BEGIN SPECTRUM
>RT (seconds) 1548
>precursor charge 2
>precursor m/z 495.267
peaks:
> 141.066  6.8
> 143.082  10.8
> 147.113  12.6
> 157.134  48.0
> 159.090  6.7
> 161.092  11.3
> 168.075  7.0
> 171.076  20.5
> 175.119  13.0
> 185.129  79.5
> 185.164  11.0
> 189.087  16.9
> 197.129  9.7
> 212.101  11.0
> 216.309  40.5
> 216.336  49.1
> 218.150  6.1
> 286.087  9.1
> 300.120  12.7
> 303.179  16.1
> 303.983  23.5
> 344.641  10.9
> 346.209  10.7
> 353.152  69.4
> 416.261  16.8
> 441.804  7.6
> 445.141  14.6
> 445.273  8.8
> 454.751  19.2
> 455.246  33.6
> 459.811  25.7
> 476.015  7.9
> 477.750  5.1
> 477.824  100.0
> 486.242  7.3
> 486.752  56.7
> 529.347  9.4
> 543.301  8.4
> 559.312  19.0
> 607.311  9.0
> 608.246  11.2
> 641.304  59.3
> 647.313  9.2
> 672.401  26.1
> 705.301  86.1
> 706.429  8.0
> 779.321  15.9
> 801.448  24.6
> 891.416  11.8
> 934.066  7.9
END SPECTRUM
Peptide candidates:
* STELNVQAK (confident, 99%)
Modifications: none
Elemental formula: C41H72N12O16
Intensity explained: 20%
Source protein: Protein piccolo isoform X1 (pcloa, A0AC58J9N3)
Species: Danio rerio
Fragment matches:
m/z 147.113: y1
m/z 161.092: a2
m/z 171.076: b2-H2O
m/z 189.087: b2
m/z 218.150: y2
m/z 300.120: b3-H2O
m/z 346.209: y3
m/z 445.273: y4
m/z 486.752: precursor-NH3++
m/z 559.312: y5
m/z 672.401: y6
m/z 801.448: y7

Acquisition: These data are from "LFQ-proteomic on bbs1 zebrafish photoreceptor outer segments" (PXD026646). The specimen is from Danio rerio. Outer segments isolated from dissected retinae, sucrose gradient enrichment, iST kit digestion (trypsin), iRT spike-in; nanoLC C18 (M-Class) on Q Exactive HF-X, DDA top20 HCD, label-free quantification. Conditions of this sample: material: photoreceptor outer segments (retina); genotype: bbs1 knockout; time: adult, 5 months; extract: sucrose gradient enriched outer segments. Enzymatic digestion was performed using trypsin. Precursors were fragmented using HCD.